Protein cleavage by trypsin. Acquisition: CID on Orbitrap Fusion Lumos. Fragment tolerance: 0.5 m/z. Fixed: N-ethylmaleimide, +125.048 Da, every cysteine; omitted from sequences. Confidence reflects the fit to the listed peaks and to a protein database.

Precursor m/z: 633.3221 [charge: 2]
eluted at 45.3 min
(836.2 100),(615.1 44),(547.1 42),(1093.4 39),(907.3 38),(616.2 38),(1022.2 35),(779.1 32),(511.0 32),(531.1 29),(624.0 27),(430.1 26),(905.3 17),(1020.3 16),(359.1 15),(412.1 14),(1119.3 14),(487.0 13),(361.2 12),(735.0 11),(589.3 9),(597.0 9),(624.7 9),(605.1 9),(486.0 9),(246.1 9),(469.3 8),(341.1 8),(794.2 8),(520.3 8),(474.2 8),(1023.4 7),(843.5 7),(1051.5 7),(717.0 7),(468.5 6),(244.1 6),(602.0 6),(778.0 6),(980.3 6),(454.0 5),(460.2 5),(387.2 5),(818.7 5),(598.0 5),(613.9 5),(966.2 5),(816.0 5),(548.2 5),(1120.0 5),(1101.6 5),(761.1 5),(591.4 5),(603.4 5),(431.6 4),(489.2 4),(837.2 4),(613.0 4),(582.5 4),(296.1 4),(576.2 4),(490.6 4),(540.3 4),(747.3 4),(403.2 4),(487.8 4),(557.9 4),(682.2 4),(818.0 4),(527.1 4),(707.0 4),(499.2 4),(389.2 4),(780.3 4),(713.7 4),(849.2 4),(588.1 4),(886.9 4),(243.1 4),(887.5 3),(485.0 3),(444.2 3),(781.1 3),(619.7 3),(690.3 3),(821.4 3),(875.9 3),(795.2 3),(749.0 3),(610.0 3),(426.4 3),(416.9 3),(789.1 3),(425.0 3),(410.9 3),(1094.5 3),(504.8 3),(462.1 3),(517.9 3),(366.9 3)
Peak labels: [(246.1, "y_2 +VK"), (361.2, "y_3 +D"), (474.2, "y_4 +L"), (531.1, "y_5 +G"), (779.1, "y_7 +FT"), (836.2, "y_8 +G"), (907.3, "y_9 +A"), (1022.2, "y_10 +D"), (1093.4, "y_11 +A"), (547.1, "y_11^2"), (359.1, "b_4"), (430.1, "b_5 +A"), (487.0, "b_6 +G"), (735.0, "b_8 +FT"), (905.3, "b_10 +GL"), (1020.3, "b_11 +D"), (1119.3, "b_12 +V"), (341.1, "b_4-H2O"), (412.1, "b_5-H2O"), (624.0, "precursor-H2O^2"), (780.3, "y_7+i"), (837.2, "y_8+i"), (1023.4, "y_10+i"), (1094.5, "y_11+i")]
Top hit: TAADAGFTGLDVK [99%]
Molecular formula: C55H88N14O20; Error: -0.2 ppm; Explained intensity: 53%; Cleavages seen: 10 of 12; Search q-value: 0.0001; Measured neutral mass: 1264.630 Da